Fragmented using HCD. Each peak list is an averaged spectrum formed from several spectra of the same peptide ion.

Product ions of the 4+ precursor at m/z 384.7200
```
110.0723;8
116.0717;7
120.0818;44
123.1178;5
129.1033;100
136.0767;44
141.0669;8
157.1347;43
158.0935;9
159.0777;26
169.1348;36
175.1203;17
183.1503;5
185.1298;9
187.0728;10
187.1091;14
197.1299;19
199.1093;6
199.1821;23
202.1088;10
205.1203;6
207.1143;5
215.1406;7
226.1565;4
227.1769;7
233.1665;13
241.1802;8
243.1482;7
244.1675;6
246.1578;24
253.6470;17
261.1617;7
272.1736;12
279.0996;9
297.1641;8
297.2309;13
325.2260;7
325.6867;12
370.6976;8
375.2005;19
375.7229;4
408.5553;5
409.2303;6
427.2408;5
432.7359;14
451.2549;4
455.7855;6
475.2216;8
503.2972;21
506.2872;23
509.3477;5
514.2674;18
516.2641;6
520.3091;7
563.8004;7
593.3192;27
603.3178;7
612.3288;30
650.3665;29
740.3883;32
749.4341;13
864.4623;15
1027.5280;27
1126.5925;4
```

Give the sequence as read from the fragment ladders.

Charge 4+ and m/z 384.7200 put the neutral mass of the precursor at 1534.851 Da.

y ions in order from the C-terminus, measured from water plus a proton (19.018):
y1 175.1203: +156.1025 = R
y2 246.1578: +71.0375 = A
y3 375.2005: +129.0427 = E
y4 503.2972: +128.0967 = K
y5 650.3665: +147.0693 = F
y6 749.4341: +99.0676 = V
y7 864.4623: +115.0282 = D
y8 1027.5280: +163.0657 = Y
y9 1126.5925: +99.0645 = V
Going from the last y ion to the whole peptide (MH+): 409.27 = residues left unassigned

b ladder, starting at 1.007 for a proton, read from the N-terminus:
b2 185.1298: +184.1225 = a mass that would fit A + L/I
b ion 509.3477: +324.2179 = residues left unassigned

The complement of y 1126.5925 lies 225.14 from b 185.1298: a mass that would fit K + P

Reading, N- to C-terminus: <gap 184.1225><gap 225.14>VYDVFKEAR (unresolved stretches are given as masses).

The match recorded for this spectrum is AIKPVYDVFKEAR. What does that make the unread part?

Gap 184.1225 -> AI (184.121)
Gap 225.14 -> KP (225.148)
The whole peptide comes to 1534.851 Da, against 1534.851 measured.

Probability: 0.99
Labelled peaks:
m/z 175.12: y1
m/z 246.16: y2
m/z 375.20: y3
m/z 503.30: y4
m/z 650.37: y5
m/z 325.69: y5²⁺
m/z 749.43: y6
m/z 864.46: y7
m/z 432.74: y7²⁺
m/z 1027.53: y8
m/z 514.27: y8²⁺
m/z 1126.59: y9
m/z 563.80: y9²⁺
m/z 612.33: y10²⁺
m/z 408.56: y10³⁺
m/z 451.25: y11³⁺
m/z 185.13: b2
m/z 509.35: b5
m/z 158.09: y1-NH3
m/z 243.15: y4-H2O²⁺
m/z 603.32: y10-H2O²⁺
m/z 197.13: b4-NH3²⁺
m/z 157.13: a2
m/z 226.16: int KP
m/z 279.10: int YD
m/z 325.23: int KPV
m/z 475.22: int PVYD
m/z 120.08: Imm-F
m/z 136.08: Imm-Y